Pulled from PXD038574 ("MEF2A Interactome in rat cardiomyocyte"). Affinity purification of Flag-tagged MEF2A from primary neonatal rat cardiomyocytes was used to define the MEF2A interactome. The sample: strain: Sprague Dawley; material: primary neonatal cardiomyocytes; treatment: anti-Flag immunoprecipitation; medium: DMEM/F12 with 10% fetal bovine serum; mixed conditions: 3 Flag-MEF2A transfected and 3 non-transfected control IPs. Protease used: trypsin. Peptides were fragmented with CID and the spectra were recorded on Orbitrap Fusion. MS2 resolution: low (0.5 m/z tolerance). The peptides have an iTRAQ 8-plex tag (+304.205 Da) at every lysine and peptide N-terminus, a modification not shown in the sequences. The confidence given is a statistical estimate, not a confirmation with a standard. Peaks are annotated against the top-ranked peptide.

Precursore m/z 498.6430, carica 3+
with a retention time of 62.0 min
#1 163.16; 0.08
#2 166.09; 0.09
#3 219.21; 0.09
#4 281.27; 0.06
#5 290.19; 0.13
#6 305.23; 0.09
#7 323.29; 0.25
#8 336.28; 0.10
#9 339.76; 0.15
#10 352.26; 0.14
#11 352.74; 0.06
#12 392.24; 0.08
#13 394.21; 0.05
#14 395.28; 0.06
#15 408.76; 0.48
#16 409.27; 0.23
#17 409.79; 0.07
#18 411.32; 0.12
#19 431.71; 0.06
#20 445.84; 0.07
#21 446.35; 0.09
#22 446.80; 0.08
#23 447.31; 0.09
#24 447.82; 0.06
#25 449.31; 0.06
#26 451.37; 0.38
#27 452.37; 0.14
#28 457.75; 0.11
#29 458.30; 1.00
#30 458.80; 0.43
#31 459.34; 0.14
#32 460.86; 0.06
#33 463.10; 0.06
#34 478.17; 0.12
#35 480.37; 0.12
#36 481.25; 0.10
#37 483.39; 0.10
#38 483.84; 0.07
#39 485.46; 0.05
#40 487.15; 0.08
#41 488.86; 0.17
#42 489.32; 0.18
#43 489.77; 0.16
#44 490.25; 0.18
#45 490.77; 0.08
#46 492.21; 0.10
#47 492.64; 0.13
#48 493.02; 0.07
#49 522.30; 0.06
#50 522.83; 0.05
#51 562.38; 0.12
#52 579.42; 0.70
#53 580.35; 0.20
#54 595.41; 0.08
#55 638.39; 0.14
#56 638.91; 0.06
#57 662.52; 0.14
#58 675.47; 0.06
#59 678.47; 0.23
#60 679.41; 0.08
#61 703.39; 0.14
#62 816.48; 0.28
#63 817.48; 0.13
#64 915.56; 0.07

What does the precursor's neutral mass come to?
(m/z − 1.00728) × 3 = 1492.907 Da.

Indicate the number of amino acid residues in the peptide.
It has 8 residues.

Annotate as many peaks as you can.
y1 451.37, y2 579.42, y2++ 290.19, y3 678.47, y3++ 339.76, y5++ 431.71, b4 703.39, b4++ 352.26, b5 816.48, b5++ 408.76, b6 915.56, b6++ 458.30, b7++ 522.30, y2-NH3 562.38, b6-H2O++ 449.31, precursor-H2O+++ 492.64, y1 13C 452.37, y2 13C 580.35, y3 13C 679.41, b5 13C 817.48

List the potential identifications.
1. AQQALVQK 99%

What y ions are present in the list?
y1, y2, y3 and y5.

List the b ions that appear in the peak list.
b4, b5, b6 and b7.

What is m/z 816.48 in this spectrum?
The ion observed at m/z 816.48 is b5. It represents the first 5 residues (AQQAL), charge 1+.

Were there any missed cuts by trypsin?
Zero missed sites.